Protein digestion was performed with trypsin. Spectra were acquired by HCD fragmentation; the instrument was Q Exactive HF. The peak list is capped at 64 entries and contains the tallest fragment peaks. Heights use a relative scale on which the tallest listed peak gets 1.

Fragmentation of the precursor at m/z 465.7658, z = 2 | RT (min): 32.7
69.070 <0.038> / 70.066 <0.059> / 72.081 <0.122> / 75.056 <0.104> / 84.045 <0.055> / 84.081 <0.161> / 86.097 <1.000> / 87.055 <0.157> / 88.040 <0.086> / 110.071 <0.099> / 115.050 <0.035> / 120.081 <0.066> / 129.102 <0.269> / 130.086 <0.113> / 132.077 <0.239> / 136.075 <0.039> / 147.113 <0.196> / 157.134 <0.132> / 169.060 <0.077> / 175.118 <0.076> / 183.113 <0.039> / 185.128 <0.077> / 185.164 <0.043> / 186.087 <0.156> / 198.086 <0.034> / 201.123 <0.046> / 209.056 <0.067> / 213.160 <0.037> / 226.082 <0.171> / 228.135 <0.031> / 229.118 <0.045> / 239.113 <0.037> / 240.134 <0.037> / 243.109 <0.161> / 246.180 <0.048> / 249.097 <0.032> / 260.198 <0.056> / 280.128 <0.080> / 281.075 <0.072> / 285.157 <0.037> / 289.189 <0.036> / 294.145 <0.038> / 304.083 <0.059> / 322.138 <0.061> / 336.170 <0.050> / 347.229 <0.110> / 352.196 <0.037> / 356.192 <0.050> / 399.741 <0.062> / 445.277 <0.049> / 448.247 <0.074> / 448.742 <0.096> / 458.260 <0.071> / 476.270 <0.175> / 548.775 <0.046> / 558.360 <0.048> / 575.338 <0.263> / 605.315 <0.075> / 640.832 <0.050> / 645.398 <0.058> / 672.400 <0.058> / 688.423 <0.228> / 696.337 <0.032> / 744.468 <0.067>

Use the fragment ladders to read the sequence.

The neutral mass calculated from the precursor m/z 465.7658 and charge 2+ is 929.517 Da.

y ions read from the C-terminal end; the starting point is water plus a proton (19.018):
y1 147.113: +128.095 = K
y2 260.198: +113.085 = L/I
y3 347.229: +87.031 = S
y4 476.270: +129.041 = E
y5 575.338: +99.068 = V
y6 688.423: +113.085 = L/I
Beyond the last y ion, up to the whole peptide (MH+): 242.10 = a gap consistent with N + Q

From a start of one proton (1.007), the b ions read from the N-terminal end:
b2 243.109: +242.102 = a gap consistent with N + Q
b3 356.192: +113.083 = L/I

So far the sequence reads {242.102}LVESLK, with masses in place of the unread parts. L stands for leucine or isoleucine, which have the same mass.

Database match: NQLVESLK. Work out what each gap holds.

The gap of 242.102 is NQ, calculated 242.102.
Peptide mass: 929.518 Da (calculated).

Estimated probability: 99%
Matched peaks: imm. V 72.08; imm. E-H2O 84.05; imm. K-NH3 84.08; imm. L/I 86.10; a1 87.06; y1-H2O 129.10; y1-NH3 130.09; y1 147.11; int SL-H2O 183.11; int LV-CO 185.16; int SL 201.12; int LV 213.16; b2-NH3 226.08; int VE 229.12; b2 243.11; y2 260.20; y3 347.23; b3 356.19; y7-H2O++ 399.74; y4-H2O 458.26; y4 476.27; y5 575.34; y6 688.42